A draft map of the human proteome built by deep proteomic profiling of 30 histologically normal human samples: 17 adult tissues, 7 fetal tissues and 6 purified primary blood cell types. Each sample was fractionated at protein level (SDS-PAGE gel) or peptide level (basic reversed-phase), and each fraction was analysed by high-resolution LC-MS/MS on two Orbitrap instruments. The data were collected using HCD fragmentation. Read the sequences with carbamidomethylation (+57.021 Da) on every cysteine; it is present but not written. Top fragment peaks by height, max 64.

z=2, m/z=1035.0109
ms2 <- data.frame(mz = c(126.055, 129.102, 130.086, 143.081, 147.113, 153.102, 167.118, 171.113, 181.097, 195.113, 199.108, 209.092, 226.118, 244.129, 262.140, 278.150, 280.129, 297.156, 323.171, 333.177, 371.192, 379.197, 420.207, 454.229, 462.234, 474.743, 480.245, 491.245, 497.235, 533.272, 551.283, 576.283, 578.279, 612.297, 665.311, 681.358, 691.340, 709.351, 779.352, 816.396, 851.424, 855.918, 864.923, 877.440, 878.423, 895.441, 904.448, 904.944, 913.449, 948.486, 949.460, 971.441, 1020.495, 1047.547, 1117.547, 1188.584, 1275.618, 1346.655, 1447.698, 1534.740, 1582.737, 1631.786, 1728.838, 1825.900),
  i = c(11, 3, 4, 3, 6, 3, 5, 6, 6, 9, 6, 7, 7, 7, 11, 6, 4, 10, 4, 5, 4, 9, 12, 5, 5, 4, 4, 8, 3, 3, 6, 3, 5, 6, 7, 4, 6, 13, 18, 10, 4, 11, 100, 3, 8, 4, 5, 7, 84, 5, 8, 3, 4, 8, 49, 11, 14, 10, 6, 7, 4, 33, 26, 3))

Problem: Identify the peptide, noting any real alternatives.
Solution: AATPPPSTASAPAAVNSSASADK
Chance of being right: 99%

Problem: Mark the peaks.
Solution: 864.92: y19++ | 913.45: y20++ | 1117.55: y12+ | 1631.79: y18+ | 1728.84: y19+ | 779.35: y8+ | 1275.62: y14+ | 420.21: y4+ | 1188.58: y13+ | 262.14: y2+ | 855.92: y19-H2O++ | 1346.66: y15+ | 816.40: y18++ | 195.11: internal-PP | 379.20: internal-PPPS | 878.42: y9+ | 491.25: y5+ | 949.46: y10+ | 1534.74: y17+ | 904.94: y20-NH3++ | 244.13: b3+ | 665.31: y7+ | 226.12: b3-H2O+ | 181.10: internal-TP-H2O | 1447.70: y16+ | 147.11: y1+ | 199.11: internal-TP | 171.11: internal-AV | 551.28: internal-PPPSTA | 167.12: internal-PP-CO | 904.45: y20-H2O++ | 454.23: internal-PPSTA | 333.18: y3+ | 578.28: y6+ | 323.17: b4-H2O+ | 1020.50: y11+ | 480.25: internal-PPPST | 130.09: y1-NH3+ | 1825.90: y20+ | 143.08: b2+ | 129.10: y1-H2O+

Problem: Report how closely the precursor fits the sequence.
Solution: The computed m/z is 1035.0109; the error is therefore 0.0 ppm.